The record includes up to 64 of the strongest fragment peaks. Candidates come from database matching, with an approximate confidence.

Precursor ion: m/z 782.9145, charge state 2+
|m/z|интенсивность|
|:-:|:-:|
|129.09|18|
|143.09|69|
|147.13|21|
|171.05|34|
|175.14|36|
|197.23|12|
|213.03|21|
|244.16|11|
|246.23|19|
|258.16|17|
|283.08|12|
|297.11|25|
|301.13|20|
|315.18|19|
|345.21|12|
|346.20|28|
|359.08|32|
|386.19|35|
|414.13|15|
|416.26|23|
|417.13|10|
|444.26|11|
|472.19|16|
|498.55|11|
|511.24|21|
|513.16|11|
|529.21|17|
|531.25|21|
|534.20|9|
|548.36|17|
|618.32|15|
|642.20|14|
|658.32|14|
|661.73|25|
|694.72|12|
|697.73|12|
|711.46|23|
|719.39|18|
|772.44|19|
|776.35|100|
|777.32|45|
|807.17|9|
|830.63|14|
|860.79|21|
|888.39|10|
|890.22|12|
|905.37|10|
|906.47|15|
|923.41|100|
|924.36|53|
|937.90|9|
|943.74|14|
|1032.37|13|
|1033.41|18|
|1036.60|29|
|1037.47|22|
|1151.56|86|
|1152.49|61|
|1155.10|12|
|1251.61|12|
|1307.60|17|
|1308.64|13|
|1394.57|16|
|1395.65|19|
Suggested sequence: GISGVDLFGTSDAVVK
Assignment confidence: confident, 99%
Next best: none
Modifications: none
Formula: C69H113N17O24
Explained intensity: 64%
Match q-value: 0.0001
Order not shown by the fragments: G1-I2
Labelled peaks:
mz,ion
129.09,y_1-H2O
143.09,a_2
147.13,y_1
171.05,b_2
246.23,y_2
258.16,b_3
297.11,b_4-H2O
315.18,b_4
345.21,y_3
386.19,a_5
414.13,b_5
416.26,y_4
511.24,b_6-H2O
529.21,b_6
531.25,y_5
618.32,y_6
642.20,b_7
697.73,y_14²⁺
719.39,y_7
776.35,y_8
777.32,y_8 M+1
923.41,y_9
924.36,y_9 M+1
1036.60,y_10
1037.47,y_10 M+1
1151.56,y_11
1152.49,y_11 M+1
1307.60,y_13
1308.64,y_13 M+1
1394.57,y_14

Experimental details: The sample was taken from Xenopus laevis. Sample details: material: egg extract; extract: biotinylated H3.3 N-terminal tail peptide pull-down, streptavidin beads. The protease here was trypsin. Peptides were fragmented with HCD and the spectra were recorded on Orbitrap Fusion. Fragment masses are of low resolution, good to about 0.5 m/z.